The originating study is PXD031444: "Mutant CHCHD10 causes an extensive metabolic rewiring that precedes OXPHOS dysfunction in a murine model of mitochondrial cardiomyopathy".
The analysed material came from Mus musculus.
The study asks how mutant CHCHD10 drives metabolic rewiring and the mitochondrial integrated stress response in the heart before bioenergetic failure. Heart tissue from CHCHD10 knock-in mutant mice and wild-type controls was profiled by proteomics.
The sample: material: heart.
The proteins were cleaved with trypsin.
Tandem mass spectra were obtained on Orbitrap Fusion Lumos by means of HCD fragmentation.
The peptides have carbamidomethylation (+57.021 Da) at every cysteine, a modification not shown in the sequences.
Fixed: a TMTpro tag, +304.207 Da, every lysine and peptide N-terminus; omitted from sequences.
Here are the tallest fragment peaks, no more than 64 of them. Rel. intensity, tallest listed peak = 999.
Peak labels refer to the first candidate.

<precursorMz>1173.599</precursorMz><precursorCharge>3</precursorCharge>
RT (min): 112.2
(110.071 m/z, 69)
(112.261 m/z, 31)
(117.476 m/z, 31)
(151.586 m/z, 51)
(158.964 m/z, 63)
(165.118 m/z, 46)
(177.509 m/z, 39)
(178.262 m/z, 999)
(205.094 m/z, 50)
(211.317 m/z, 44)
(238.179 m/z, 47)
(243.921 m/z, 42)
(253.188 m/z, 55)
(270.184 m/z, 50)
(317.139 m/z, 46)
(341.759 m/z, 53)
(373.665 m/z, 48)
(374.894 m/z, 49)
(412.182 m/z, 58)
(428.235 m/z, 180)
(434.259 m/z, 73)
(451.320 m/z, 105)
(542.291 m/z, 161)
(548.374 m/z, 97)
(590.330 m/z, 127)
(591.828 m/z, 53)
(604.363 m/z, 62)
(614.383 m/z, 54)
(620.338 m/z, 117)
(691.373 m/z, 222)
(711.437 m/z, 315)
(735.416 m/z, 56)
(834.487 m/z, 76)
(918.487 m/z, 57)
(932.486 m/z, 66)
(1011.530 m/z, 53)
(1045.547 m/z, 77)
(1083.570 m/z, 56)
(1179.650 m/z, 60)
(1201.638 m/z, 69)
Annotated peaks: 451.320 y1, 614.383 y2, 711.437 y3, 1179.650 y7, 590.330 y7 2+, 434.259 b1, 620.338 b2, 691.373 b3, 412.182 int. PGAEG, 110.071 imm(H)
Likeliest peptide: EWAPGAEGVFLTGEFSGWNPFSHPYK (probable)
PTMs: only the fixed ones
Backbone bonds with an ion: 7 of 25
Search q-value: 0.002
Residues the ladder does not order: P4-N19, P20-H23